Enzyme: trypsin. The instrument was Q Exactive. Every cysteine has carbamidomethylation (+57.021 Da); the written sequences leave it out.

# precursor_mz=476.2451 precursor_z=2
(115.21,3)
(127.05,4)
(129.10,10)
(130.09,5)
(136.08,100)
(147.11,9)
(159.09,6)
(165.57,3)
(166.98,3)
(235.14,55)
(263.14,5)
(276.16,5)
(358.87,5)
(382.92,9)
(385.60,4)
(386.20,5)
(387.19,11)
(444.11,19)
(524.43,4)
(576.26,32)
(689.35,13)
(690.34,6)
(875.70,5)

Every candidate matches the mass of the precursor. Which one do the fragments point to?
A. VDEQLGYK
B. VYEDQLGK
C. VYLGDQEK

C
Count the b and y ions that match: 1 for A, 3 for B and 5 for C.

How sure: confident
Peak labels: y1 (147.11), y2 (276.16), y5 (576.26), y6 (689.35), b2 (263.14), y1-18 (129.10), y1-17 (130.09), y3-18 (386.20), y3-17 (387.19), a2 (235.14), imm(Y) (136.08)